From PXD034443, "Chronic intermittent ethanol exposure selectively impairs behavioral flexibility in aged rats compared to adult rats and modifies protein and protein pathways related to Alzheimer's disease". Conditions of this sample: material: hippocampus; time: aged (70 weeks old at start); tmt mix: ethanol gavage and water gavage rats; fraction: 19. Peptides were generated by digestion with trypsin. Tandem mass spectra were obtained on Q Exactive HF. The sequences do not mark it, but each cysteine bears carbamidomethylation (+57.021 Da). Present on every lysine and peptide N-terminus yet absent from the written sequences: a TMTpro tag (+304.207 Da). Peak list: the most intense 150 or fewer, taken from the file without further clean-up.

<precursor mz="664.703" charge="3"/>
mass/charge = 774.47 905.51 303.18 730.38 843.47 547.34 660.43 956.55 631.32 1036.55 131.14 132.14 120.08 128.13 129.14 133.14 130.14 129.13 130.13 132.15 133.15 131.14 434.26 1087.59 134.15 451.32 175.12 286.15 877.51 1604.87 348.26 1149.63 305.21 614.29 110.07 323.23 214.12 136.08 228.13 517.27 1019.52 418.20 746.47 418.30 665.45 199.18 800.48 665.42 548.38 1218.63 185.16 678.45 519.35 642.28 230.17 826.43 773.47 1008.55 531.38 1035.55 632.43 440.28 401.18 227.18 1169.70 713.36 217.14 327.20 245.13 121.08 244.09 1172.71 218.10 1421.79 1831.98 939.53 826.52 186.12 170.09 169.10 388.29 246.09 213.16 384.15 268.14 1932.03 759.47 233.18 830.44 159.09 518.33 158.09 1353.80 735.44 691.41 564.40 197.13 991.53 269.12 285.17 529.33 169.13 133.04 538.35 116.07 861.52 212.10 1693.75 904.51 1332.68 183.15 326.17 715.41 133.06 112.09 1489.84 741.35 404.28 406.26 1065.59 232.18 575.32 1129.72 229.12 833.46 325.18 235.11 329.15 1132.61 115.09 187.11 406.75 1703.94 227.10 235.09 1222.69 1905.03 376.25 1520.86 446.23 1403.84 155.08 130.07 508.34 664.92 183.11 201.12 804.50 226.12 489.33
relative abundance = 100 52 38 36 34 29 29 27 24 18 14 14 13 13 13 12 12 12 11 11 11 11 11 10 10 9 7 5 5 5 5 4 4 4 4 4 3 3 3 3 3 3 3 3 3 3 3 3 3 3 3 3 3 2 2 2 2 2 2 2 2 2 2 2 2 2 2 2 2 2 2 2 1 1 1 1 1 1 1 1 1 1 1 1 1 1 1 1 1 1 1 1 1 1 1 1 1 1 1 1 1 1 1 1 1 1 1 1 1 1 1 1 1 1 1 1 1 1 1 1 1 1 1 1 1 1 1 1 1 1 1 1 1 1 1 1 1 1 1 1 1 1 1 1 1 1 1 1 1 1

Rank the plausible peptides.
ELINMMLLVNVDQR - 0.99

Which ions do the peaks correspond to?
imm R-NH3 112.09, tag reporter 128.13, tag reporter 129.13, tag reporter 129.14, tag reporter 130.13, tag reporter 130.14, tag reporter 131.14, tag reporter 131.14, tag reporter 132.14, tag reporter 132.15, tag reporter 133.14, tag reporter 133.15, tag reporter 134.15, y1-NH3 158.09, y1 175.12, internal LV-CO 185.16, internal VN-CO 186.12, internal LI-CO 199.18, internal LV 213.16, internal VN 214.12, internal ML-CO 217.14, internal NM-CO 218.10, internal LI 227.18, internal IN 228.13, internal DQ 244.09, internal ML 245.13, internal NM 246.09, y2-H2O 285.17, y2-NH3 286.15, y2 303.18, intact tag 305.21, internal LVN 327.20, internal NVD 329.15, y3-NH3 401.18, a1 406.26, y3 418.20, b1 434.26, internal LLVN 440.28, y4 517.27, a2 519.35, b2-H2O 529.33, b2 547.34, y5-NH3 614.29, y5 631.32, a3 632.43, b3 660.43, y6-NH3 713.36, y6 730.38, a4 746.47, b4 774.47, y7-NH3 826.43, y7 843.47, a5 877.51, b5 905.51, y8-NH3 939.53, y8 956.55, a6 1008.55, b6-NH3 1019.52, b6 1036.55, y9 1087.59, b7-NH3 1132.61, b7 1149.63, y10 1218.63, y11 1332.68

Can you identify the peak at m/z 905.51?
m/z 905.51 is due to b5, that is, the first 5 residues (ELINM), charge 1+.